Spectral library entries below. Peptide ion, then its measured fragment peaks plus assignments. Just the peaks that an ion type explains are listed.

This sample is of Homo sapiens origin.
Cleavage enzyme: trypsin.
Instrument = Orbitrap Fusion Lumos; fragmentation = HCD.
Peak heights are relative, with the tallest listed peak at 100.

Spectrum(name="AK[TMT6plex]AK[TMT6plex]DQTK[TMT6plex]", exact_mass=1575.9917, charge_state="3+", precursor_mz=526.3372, data=[(972.6212, 7, "b5"), (720.4100, 14, "y4"), (605.3826, 60, "y3"), (601.3712, 11, "b7++"), (588.3561, 9, "y3-NH3"), (587.3709, 10, "y3-H2O"), (574.8571, 21, "y6++"), (550.8473, 14, "b6++"), (539.3384, 6, "y5++"), (520.6580, 55, "p-NH3+++"), (520.3309, 21, "p-H2O+++"), (486.8167, 100, "b5++"), (477.3229, 14, "y2"), (429.3033, 24, "b2"), (376.2770, 18, "y1"), (230.1704, 73, "tag ion")])
Conf.: 99%

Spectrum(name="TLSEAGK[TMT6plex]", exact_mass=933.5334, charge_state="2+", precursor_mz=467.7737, data=[(720.4081, 69, "y5"), (702.3979, 4, "y5-H2O"), (633.3774, 17, "y4"), (615.3665, 5, "y4-H2O"), (504.3349, 63, "y3"), (433.2979, 53, "y2"), (413.2030, 1, "b4-H2O"), (376.2765, 23, "y1"), (302.1714, 4, "b3"), (288.1191, 3, "int(SEA)"), (284.1608, 5, "b3-H2O"), (270.1082, 2, "int(SEA-H2O)"), (230.1703, 17, "tag ion"), (217.0820, 14, "int(SE)"), (215.1391, 16, "b2"), (201.1236, 2, "int(LS)"), (199.0713, 2, "int(SE-H2O)"), (197.1284, 6, "b2-H2O"), (189.0870, 13, "int(SE-CO)"), (187.1441, 100, "a2")])
Conf.: 99%

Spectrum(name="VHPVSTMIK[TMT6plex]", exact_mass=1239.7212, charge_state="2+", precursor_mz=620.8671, data=[(1004.6014, 100, "y7"), (986.5906, 5, "y7-H2O"), (907.5498, 15, "y6"), (808.4814, 56, "y5"), (790.4692, 3, "y5-H2O"), (721.4492, 15, "y4"), (629.3334, 2, "int(PVSTMI)"), (571.3358, 2, "y8++"), (562.3300, 14, "y8-H2O++"), (516.2501, 4, "int(PVSTM)"), (502.8053, 4, "y7++"), (493.8006, 2, "y7-H2O++"), (489.3615, 24, "y2"), (433.2578, 1, "b4"), (385.2096, 5, "int(PVST)"), (376.2772, 33, "y1"), (334.1884, 3, "b3"), (316.1781, 4, "b3-H2O"), (284.1612, 6, "int(PVS)"), (266.1507, 2, "int(PVS-H2O)"), (237.1350, 69, "b2"), (235.1193, 4, "int(HP)"), (230.1707, 10, "tag ion"), (209.1400, 22, "a2"), (197.1287, 8, "int(PV)"), (169.1337, 23, "int(PV-CO)"), (110.0713, 22, "H immonium")])
Conf.: 99%